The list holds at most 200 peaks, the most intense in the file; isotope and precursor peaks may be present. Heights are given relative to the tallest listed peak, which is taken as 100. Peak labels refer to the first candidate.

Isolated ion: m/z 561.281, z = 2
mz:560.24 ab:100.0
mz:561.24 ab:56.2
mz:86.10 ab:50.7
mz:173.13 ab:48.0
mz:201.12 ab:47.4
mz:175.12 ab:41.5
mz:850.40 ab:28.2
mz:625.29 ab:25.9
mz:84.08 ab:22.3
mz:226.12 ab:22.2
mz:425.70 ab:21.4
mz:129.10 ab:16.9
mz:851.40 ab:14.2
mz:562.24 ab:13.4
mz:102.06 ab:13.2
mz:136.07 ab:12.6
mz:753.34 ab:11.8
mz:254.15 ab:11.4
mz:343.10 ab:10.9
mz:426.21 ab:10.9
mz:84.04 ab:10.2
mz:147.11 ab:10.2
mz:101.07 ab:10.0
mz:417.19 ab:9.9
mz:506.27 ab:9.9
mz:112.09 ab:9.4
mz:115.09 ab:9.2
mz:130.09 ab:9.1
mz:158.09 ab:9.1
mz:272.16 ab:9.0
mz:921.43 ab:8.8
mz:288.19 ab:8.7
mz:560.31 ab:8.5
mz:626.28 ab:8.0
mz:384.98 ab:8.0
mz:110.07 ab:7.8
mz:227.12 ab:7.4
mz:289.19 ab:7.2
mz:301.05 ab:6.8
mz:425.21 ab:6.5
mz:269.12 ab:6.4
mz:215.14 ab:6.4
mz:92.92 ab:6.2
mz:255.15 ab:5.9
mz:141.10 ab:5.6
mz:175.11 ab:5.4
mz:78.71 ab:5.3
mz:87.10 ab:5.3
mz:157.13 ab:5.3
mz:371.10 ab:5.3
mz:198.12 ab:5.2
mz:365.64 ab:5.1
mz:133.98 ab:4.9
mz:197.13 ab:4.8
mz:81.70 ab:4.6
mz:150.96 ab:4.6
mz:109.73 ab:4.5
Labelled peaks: 175.12: y_1 +R | 425.21: y_3 +SY | 625.29: y_5 +AE | 753.34: y_6 +Q | 850.40: y_7 +P | 425.70: y_7 2+ | 921.43: y_8 +A | 201.12: b_2 +SL | 272.16: b_3 +A | 158.09: y_1-NH3 | 417.19: y_7-NH3 2+ | 254.15: b_3-H2O | 173.13: a_2 | 198.12: internal PQ-CO | 226.12: internal PQ | 84.04: Imm-E-H2O | 86.10: Imm-L/I | 101.07: Imm-Q | 102.06: Imm-E | 112.09: Imm-R-NH3 | 136.07: Imm-Y | 87.10: Imm-L/I M+1 | 227.12: internal PQ M+1 | 426.21: y_7 2+ M+1
First choice: SLAPQAESYR
Est. probability: 0.99
Mods: none
Chemical formula: C48H76N14O17
Calculated monoisotopic mass: 1120.5513 Da
Matched intensity: 52%
Cleavages seen: 6 of 9
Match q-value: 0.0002
Source protein: SxtJ (NITMOv2_0345, A0A0K2G748)
Species: Nitrospira moscoviensis
Order not shown by the fragments: S1-L2, A6-E7, S8-Y9

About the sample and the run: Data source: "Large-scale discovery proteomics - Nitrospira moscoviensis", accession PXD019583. Source organism: Nitrospira moscoviensis. For digestion, trypsin was used. Recorded on Q Exactive.